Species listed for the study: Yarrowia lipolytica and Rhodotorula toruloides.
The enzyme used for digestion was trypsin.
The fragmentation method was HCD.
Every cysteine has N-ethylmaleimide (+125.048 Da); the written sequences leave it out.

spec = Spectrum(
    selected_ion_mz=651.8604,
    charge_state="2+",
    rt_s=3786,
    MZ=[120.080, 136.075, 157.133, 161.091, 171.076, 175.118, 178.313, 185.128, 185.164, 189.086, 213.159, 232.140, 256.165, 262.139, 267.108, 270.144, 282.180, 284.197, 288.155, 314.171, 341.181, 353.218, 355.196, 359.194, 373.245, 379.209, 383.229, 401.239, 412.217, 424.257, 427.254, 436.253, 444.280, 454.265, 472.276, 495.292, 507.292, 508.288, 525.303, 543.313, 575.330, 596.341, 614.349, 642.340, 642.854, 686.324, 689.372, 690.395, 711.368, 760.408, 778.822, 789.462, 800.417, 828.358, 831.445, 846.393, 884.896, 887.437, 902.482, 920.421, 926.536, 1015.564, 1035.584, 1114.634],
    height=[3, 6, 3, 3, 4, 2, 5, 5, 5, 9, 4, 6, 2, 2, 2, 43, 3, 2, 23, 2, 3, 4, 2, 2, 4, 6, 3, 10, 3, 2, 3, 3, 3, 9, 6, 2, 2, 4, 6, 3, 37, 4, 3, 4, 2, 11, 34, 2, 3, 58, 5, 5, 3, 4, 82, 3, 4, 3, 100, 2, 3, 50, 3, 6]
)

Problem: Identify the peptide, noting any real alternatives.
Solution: TSVLAAANPVFGR 99%

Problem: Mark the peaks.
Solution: 120.080 immonium F; 157.133 internal-LA-CO; 161.091 a2+; 171.076 b2-H2O+; 175.118 y1+; 185.128 internal-LA; 185.164 internal-VL-CO; 189.086 b2+; 213.159 internal-VL; 232.140 y2+; 256.165 internal-LAA; 270.144 b3-H2O+; 284.197 internal-VLA; 288.155 b3+; 373.245 a4+; 379.209 y3+; 383.229 b4-H2O+; 401.239 b4+; 444.280 a5+; 454.265 b5-H2O+; 472.276 b5+; 508.288 y10++; 525.303 b6-H2O+; 543.313 b6+; 575.330 y5+; 596.341 b7-H2O+; 614.349 b7+; 642.854 parent-H2O++; 689.372 y6+; 711.368 b8-NH3+; 760.408 y7+; 831.445 y8+; 902.482 y9+; 1015.564 y10+; 1114.634 y11+

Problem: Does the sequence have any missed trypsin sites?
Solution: Count: 0.

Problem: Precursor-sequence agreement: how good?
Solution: Error in ppm: -2.3 (calculated m/z 651.8619).

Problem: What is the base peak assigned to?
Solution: Assignment for m/z 902.482: y9+, i.e. the last 9 residues (AAANPVFGR), charge 1+.

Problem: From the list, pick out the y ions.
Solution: y1, y2, y3, y5, y6, y7, y8, y9, y10 and y11.